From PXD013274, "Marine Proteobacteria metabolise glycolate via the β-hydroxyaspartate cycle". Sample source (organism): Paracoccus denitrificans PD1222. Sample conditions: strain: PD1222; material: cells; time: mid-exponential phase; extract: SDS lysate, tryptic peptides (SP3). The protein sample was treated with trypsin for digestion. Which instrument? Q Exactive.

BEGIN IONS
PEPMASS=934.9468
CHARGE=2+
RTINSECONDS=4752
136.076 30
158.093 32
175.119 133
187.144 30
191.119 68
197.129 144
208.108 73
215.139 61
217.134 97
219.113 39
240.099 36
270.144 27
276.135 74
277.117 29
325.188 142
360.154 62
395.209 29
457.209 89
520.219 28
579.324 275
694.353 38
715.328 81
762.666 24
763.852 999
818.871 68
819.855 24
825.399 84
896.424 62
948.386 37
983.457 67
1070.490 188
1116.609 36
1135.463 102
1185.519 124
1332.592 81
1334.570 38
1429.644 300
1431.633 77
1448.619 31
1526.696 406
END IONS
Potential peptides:
1) LTQPPFDSSAMDGYALR (confidence 99%)
Chemical formula: C82H125N21O27S; Monoisotopic mass: 1867.8774 Da; Matched intensity: 80%; Cleavages seen: 12 of 16; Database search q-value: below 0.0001; Protein match: Molybdopterin molybdenumtransferase (Pden_2141, A1B3Y9); Residues: 41-57; Taxon: Paracoccus denitrificans; Residues whose order the peaks leave open: L1-T2, G13-L16
Peak identities:
- 136.076: immonium Y
- 158.093: y1-NH3
- 175.119: y1
- 187.144: a2
- 197.129: b2-H2O
- 215.139: b2
- 325.188: b3-H2O
- 360.154: int(PFD)
- 457.209: int(PPFD)
- 579.324: y5
- 694.353: y6
- 715.328: y13++
- 763.852: y14++
- 818.871: y15-H2O++
- 825.399: y7
- 896.424: y8
- 983.457: y9
- 1070.490: y10
- 1185.519: y11
- 1332.592: y12
- 1429.644: y13
- 1526.696: y14